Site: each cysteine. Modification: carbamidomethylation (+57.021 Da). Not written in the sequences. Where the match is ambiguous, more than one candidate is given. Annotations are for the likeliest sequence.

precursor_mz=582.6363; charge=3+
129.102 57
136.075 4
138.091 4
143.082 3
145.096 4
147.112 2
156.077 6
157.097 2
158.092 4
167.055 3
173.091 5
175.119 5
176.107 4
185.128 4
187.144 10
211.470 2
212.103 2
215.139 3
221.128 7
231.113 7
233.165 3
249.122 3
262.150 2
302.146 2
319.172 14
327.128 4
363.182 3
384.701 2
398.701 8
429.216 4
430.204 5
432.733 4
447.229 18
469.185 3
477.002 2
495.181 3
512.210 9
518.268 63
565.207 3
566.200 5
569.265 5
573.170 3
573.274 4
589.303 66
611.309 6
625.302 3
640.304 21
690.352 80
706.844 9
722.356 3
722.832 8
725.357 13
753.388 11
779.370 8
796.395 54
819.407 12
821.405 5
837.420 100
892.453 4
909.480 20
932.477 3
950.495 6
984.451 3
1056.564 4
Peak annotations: 175.119 y1 +R | 262.150 y2 +S | 319.172 y3 +G | 447.229 y4 +Q | 518.268 y5 +A | 589.303 y6 +A | 690.352 y7 +T | 837.420 y8 +F | 950.495 y9 +L | 157.097 b2 +GV | 611.309 b6 | 725.357 b7 +N | 363.182 b7(2+) | 796.395 b8 +A | 398.701 b8(2+) | 909.480 b9 +L | 158.092 y1-NH3 | 302.146 y3-NH3 | 429.216 y4-H2O | 430.204 y4-NH3 | 819.407 y8-H2O | 722.356 y14-H2O(2+) | 779.370 b8-NH3 | 892.453 b9-NH3 | 129.102 a2 | 143.082 internal AA | 145.096 internal TA-CO | 173.091 internal TA | 185.128 internal AL | 212.103 internal PN | 221.128 internal FT-CO | 231.113 internal FT-H2O | 249.122 internal FT | 327.128 internal PND | 512.210 internal PNDNA
Leading candidate: GVKPNDNALFTAAQGSR [99%]
Modifications: none
Monoisotopic mass: 1744.8856 Da
Precursor error: +0.8 ppm
Matched intensity: 81%
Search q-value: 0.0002
From protein: Ankyrin (Fjoh_4067, A5FCJ6)
Organism: Flavobacterium johnsoniae
Neutral mass: 1744.887 Da
Order not shown by the fragments: G1-V2, K3-D6

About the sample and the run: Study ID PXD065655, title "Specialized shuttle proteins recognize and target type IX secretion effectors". The sample was taken from Flavobacterium johnsoniae. Sample details: strain: CJ1827 (streptomycin-resistant derivative of ATCC 17061); material: cell lysate; medium: Casitone Yeast Extract (CYE); extract: anti-GFP co-immunoprecipitation after DSSO cross-linking. enzyme=trypsin. Instrument used: Q Exactive Plus. Multiply charged fragments may be listed at their singly charged m/z, since the data were charge-deconvoluted.